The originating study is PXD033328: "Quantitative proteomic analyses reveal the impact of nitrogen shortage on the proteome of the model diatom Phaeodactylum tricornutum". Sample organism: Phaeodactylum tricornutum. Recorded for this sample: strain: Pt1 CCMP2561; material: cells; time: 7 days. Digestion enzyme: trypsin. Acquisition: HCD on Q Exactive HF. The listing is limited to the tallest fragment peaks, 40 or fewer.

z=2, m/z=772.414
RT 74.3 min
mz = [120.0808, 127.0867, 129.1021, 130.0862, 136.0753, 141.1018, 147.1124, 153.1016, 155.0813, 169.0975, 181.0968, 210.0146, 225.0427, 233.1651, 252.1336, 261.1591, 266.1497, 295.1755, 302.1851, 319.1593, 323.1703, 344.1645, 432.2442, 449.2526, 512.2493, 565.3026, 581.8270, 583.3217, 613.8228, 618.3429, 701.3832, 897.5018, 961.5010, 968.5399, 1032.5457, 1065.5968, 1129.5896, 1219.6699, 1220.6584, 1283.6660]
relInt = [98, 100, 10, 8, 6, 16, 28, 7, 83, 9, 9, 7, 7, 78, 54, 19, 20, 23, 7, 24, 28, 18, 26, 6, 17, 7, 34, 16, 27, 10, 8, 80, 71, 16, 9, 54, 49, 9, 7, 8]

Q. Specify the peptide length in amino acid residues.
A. Peptide length = 15 residues.

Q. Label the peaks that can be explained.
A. y1 +K (147.1124), y3 +GD (319.1593), y4 +L (432.2442), y6 +SV (618.3429), y9 +PVM[+15.9949] (961.5010), y10 +A (1032.5457), y11 +P (1129.5896), y11^2 (565.3026), y12^2 +P (613.8228), y13 +G (1283.6660), b2 +FI (261.1591), b6 (583.3217), y1-H2O (129.1021), y1-NH3 (130.0862), y7-CH4SO (701.3832), y9-CH4SO (897.5018), y10-CH4SO (968.5399), y11-CH4SO (1065.5968), y12-CH4SO^2 (581.8270), y13-CH4SO (1219.6699), a2 (233.1651), internal-GP-CO (127.0867), internal-PA-CO (141.1018), internal-GP (155.0813), internal-PA (169.0975), internal-GPP (252.1336), internal-PPA (266.1497), internal-GPPA (323.1703), internal-PVM[+15.9949] (344.1645), internal-PAPVM[+15.9949] (512.2493), imm(F) (120.0808)

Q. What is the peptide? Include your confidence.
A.
  FIGPPAPVM[+15.9949]SVLGDK | 99%